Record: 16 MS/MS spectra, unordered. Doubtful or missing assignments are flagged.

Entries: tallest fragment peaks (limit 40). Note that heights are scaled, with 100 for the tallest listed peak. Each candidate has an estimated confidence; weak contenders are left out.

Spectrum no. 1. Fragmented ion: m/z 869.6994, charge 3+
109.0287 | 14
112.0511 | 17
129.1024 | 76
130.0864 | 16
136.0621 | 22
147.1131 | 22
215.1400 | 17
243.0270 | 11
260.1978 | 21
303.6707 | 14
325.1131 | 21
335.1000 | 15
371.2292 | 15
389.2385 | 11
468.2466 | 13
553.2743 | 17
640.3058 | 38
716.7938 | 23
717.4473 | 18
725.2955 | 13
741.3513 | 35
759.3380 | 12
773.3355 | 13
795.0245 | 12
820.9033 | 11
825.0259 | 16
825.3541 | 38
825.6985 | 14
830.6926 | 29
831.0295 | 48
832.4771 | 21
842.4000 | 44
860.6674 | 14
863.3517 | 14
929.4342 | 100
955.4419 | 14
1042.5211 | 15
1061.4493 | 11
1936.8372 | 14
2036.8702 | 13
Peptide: none found

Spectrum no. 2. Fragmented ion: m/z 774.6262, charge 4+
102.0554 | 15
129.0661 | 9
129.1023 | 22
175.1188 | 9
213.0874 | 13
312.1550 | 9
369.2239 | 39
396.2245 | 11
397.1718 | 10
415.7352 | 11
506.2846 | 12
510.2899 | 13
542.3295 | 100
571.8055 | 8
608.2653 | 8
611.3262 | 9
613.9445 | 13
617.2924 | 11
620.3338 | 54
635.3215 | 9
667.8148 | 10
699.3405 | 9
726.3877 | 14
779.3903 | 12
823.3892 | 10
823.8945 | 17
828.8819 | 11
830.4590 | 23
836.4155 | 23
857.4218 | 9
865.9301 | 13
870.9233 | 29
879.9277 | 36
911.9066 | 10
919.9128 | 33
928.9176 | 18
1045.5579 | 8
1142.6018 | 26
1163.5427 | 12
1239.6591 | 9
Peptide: unknown

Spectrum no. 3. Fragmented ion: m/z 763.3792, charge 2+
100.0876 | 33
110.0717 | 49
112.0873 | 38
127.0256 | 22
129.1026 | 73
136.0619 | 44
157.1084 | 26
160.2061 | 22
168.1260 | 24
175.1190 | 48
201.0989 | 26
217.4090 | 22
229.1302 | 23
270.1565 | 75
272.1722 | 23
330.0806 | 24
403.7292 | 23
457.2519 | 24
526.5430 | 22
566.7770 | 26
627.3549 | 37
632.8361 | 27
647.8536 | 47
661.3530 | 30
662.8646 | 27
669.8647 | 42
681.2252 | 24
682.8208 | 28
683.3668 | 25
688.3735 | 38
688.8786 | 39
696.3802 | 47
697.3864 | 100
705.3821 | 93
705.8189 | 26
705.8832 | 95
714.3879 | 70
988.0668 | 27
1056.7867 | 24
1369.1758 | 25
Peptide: unknown

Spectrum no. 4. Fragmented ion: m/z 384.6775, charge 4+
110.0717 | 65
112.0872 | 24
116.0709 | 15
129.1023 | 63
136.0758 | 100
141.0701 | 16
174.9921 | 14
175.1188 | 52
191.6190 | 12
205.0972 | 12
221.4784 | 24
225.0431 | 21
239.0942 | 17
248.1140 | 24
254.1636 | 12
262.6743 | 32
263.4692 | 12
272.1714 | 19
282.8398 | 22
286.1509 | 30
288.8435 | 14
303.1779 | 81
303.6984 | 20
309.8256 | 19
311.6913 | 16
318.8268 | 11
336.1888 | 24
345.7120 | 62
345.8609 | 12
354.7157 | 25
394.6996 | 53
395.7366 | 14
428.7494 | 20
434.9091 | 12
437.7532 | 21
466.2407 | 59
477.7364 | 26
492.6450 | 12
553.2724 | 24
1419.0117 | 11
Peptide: RKRT[+79.9663]PS[+79.9663]PSYQR
Posterior probability: 95%
Close rivals: -
Chemical formula: C58H100N22O23P2 | Calculated mass: 1534.6807 Da | Intensity explained: 41% | Backbone bonds with an ion: 4 of 10 | Organism: Homo sapiens
Fragment annotation:
112.0872 → immonium R-NH3
136.0758 → immonium Y
175.1188 → y(1)
262.6743 → b(4)-H3PO4++
286.1509 → y(2)-NH3
303.1779 → y(2)
394.6996 → b(6)-H3PO4++
466.2407 → y(3)
553.2724 → y(4)

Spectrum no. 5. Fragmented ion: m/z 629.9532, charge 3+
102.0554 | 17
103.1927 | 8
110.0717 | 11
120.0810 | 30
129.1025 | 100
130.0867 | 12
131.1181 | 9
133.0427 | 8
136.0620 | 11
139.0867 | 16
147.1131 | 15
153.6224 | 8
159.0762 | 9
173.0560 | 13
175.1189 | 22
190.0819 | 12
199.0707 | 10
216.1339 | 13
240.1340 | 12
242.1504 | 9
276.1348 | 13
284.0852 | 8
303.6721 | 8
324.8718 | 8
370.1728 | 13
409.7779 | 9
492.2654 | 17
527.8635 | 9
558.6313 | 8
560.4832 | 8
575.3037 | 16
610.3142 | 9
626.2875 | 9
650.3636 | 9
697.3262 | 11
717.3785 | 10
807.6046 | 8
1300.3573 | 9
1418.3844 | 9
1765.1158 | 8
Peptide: no reliable match

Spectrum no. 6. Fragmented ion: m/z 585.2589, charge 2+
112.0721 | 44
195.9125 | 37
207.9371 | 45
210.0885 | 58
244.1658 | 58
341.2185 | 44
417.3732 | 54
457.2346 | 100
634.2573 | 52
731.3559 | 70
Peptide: no confident match

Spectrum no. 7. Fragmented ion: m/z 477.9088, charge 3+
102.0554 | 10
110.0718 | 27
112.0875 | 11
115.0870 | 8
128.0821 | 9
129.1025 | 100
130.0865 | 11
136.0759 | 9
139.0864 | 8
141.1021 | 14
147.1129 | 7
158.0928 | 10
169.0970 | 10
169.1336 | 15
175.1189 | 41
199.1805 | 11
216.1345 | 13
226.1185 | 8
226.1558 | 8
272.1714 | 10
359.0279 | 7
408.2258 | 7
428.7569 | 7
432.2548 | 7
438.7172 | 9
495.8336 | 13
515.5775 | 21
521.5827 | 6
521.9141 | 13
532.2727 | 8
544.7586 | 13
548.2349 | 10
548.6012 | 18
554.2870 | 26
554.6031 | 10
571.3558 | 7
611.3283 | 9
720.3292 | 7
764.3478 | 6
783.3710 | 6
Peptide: none found

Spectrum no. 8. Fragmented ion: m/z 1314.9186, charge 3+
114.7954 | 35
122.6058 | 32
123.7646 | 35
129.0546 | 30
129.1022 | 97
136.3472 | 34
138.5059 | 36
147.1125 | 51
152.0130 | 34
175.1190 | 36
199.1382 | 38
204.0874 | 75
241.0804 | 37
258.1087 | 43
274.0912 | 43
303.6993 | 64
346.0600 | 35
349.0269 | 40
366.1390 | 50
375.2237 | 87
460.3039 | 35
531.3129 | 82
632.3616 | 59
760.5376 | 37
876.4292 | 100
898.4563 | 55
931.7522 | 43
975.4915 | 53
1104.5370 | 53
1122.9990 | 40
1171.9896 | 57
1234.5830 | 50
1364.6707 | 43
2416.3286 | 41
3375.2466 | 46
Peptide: no confident match

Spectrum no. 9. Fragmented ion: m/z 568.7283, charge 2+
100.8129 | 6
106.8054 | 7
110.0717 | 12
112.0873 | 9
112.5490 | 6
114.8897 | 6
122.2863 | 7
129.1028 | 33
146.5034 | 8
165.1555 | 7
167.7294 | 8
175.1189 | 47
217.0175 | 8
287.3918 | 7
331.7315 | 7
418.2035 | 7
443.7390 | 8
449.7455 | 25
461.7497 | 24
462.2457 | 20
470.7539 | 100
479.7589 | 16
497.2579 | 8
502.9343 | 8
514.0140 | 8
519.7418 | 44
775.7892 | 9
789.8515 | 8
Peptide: no confident match

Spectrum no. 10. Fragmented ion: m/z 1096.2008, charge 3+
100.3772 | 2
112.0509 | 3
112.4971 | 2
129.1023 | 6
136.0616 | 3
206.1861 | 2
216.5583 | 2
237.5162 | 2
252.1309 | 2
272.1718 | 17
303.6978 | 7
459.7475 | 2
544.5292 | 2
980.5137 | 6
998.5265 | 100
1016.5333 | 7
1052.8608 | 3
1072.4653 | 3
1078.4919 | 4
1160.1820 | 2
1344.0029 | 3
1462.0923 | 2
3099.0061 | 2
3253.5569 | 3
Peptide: unidentified

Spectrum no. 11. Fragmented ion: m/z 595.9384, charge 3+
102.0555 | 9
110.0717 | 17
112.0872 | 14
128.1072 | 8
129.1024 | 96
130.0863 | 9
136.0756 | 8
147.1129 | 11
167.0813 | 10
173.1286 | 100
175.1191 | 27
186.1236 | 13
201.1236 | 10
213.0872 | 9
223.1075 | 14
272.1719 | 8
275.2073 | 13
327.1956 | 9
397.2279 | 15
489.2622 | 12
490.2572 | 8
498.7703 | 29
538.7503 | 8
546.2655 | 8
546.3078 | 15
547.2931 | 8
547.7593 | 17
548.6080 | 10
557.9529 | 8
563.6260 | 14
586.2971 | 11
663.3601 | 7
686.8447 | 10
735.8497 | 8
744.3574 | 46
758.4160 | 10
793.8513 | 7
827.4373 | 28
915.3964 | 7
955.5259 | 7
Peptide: SIDDNSTKS[+79.9663]EKQTPR
Posterior probability: 70%
Close rivals: SIDDNSTKSEKQT[+79.9663]PR [30%]
These differ only in where the modification sits.
Organism: Homo sapiens
Fragment annotation (first sequence):
102.0555 → immonium E
112.0872 → immonium R-NH3
173.1286 → a(2)
175.1191 → y(1)
201.1236 → b(2)
272.1719 → y(2)
686.8447 → y(12)-H3PO4++
744.3574 → y(13)-H3PO4++
758.4160 → y(6)
827.4373 → y(7)-H3PO4
955.5259 → y(8)-H3PO4

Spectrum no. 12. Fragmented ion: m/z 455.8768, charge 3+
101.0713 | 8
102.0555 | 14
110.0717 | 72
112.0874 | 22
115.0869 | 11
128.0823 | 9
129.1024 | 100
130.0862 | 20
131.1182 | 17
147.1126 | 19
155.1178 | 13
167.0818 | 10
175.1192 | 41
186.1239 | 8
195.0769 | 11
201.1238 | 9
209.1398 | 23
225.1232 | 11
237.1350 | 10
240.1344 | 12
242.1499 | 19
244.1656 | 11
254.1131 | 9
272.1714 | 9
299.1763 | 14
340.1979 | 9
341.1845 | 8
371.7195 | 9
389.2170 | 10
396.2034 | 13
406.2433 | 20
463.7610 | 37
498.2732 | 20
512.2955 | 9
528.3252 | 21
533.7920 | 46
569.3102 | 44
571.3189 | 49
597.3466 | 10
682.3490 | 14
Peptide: unknown

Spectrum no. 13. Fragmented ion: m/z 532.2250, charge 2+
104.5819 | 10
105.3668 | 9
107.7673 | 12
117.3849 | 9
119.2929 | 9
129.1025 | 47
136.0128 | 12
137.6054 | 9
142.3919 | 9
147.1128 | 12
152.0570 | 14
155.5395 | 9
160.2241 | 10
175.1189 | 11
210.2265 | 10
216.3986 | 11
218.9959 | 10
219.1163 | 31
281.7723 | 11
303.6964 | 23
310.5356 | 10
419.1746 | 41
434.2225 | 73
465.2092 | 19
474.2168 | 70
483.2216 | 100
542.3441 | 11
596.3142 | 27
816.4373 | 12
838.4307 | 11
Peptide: no peptide assigned

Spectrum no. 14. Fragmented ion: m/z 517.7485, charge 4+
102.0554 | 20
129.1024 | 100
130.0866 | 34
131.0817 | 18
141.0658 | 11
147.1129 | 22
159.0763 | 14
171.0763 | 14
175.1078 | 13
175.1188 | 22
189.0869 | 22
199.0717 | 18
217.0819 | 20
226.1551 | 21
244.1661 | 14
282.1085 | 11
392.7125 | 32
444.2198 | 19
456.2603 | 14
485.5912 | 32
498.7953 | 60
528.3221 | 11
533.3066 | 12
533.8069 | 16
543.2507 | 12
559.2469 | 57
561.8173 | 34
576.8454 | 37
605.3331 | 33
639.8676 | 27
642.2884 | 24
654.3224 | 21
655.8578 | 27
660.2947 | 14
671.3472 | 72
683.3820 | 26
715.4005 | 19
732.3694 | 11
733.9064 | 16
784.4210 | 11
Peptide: unidentified

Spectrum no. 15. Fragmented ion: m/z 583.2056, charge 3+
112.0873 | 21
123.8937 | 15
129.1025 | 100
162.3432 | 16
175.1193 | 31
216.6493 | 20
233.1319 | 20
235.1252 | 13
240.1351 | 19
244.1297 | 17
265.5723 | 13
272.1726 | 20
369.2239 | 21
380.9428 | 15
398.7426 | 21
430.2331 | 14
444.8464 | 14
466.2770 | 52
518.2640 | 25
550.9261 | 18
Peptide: no peptide assigned

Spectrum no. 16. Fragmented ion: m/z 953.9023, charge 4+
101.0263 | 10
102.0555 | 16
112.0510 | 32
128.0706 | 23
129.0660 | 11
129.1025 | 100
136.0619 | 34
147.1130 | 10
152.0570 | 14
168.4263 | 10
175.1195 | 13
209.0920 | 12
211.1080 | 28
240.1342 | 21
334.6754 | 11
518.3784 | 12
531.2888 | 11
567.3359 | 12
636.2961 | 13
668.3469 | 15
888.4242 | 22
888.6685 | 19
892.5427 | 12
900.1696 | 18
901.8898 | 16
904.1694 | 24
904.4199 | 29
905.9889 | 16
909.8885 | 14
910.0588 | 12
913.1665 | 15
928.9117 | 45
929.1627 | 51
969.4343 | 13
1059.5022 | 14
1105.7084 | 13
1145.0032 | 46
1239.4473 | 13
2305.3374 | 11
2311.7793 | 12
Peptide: unidentified

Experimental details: In terms of species, the sample is from Homo sapiens. The peptides were measured on Q Exactive HF.